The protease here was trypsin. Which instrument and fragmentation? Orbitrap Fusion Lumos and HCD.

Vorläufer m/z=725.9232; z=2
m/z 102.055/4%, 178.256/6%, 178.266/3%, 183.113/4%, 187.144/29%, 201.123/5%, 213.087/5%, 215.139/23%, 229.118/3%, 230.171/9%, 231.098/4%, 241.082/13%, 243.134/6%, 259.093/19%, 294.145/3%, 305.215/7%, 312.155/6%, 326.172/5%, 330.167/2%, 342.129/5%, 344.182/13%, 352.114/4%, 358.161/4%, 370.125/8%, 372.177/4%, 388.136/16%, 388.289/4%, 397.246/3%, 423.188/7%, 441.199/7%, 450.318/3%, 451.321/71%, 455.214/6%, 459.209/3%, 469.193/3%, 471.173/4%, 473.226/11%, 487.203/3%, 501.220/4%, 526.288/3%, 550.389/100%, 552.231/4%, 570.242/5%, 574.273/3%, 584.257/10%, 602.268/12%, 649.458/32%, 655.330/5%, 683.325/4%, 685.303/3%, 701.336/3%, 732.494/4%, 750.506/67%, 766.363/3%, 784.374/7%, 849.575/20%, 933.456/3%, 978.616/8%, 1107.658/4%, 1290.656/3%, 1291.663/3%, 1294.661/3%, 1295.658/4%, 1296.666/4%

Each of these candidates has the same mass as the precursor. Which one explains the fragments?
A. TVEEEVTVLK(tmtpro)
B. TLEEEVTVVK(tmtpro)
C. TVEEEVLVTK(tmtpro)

Result: B, TLEEEVTVVK(tmtpro).

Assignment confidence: 99%
Peak assignments: 102.06 [immonium E] | 183.11 [internal-VT-H2O] | 187.14 [a2] | 201.12 [internal-VT] | 215.14 [b2] | 229.12 [internal-EV] | 231.10 [internal-EE-CO] | 241.08 [internal-EE-H2O] | 243.13 [internal-LE] | 259.09 [internal-EE] | 305.22 [whole tag] | 312.16 [internal-EVT-H2O] | 326.17 [b3-H2O] | 330.17 [internal-EVT] | 344.18 [b3] | 358.16 [internal-EEV] | 370.13 [internal-EEE-H2O] | 372.18 [internal-LEE] | 388.14 [internal-EEE] | 451.32 [y1] | 455.21 [b4-H2O] | 459.21 [internal-EEVT] | 473.23 [b4] | 487.20 [internal-EEEV] | 501.22 [internal-LEEE] | 550.39 [y2] | 574.27 [a5] | 584.26 [b5-H2O] | 602.27 [b5] | 649.46 [y3] | 683.33 [b6-H2O] | 701.34 [b6] | 732.49 [y4-H2O] | 750.51 [y4] | 784.37 [b7-H2O] | 849.58 [y5] | 978.62 [y6] | 1107.66 [y7]